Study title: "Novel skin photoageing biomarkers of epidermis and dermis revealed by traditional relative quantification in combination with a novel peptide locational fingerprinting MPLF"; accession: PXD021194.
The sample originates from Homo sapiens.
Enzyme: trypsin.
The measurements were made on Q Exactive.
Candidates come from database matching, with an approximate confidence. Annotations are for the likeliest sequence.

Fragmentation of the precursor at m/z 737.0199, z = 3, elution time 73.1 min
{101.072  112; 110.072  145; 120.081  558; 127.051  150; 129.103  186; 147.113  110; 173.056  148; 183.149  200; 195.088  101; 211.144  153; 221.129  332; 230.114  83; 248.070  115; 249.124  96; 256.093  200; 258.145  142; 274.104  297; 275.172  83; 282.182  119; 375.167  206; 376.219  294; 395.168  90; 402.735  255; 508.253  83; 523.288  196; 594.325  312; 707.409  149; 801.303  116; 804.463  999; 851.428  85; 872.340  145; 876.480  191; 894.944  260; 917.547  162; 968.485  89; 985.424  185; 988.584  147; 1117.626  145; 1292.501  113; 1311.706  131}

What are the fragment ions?
ion	m/z
y1	147.113
y2	275.172
y3	376.219
y4	523.288
y5	594.325
y6	707.409
y7	804.463
y7²⁺	402.735
y8	917.547
y9	988.584
y10	1117.626
y12	1311.706
y15²⁺	851.428
y16²⁺	894.944
y17²⁺	968.485
b2	173.056
b3	274.104
b12	1292.501
y1-H2O	129.103
y2-NH3	258.145
b3-H2O	256.093
internal LP-CO	183.149
internal GH	195.088
internal LP	211.144
internal TF-CO	221.129
internal TQ	230.114
internal SC[Carbamidomethyl]	248.070
internal TF	249.124
internal ALP	282.182
internal GHEA	395.168
Imm-Q	101.072
Imm-H	110.072
Imm-F	120.081

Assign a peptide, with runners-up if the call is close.
GDTFSC[Carbamidomethyl]MVGHEALPLAFTQK (0.99)

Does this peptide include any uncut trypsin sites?
No site was missed.

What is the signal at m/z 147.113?
The ion y1 gives the peak at m/z 147.113; it corresponds to the last residue (K), charge 1+.

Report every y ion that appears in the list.
y1, y2, y3, y4, y5, y6, y7, y8, y9, y10, y12, y15, y16 and y17.